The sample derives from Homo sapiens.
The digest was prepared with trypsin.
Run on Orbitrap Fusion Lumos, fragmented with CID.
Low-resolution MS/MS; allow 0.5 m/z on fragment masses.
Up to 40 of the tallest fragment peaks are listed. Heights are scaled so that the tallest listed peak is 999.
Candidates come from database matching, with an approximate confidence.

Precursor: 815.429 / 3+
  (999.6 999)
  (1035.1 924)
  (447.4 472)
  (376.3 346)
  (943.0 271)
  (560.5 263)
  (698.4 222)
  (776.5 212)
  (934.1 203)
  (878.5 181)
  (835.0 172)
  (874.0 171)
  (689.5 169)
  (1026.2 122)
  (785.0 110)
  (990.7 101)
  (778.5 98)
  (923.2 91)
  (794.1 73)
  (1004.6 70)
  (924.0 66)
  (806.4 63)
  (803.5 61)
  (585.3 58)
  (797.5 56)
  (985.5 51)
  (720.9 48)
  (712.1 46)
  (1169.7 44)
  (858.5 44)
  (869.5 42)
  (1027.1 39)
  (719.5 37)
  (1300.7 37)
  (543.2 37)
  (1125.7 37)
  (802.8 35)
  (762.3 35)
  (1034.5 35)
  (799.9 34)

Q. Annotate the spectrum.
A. b18²⁺ 999.6, b19²⁺ 1035.1, y2 447.4, y1 376.3, b17²⁺ 943.0, y3 560.5, b6 698.4, y5 776.5, b17-H2O²⁺ 934.1, b16²⁺ 878.5, b15²⁺ 835.0, y14²⁺ 874.0, y4 689.5, b19-H2O²⁺ 1026.2, b18-H2O²⁺ 990.7, b14²⁺ or b7-NH3 778.5, y7 1004.6, b5 585.3, b13²⁺ 720.9, b13-H2O²⁺ 712.1, b16-H2O²⁺ 869.5, b10 1125.7

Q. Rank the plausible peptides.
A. NGHYIIPQMADSLDLSELAK[TMT6plex]
Assignment confidence: 99%

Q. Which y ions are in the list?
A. y1, y2, y3, y4, y5, y7 and y14.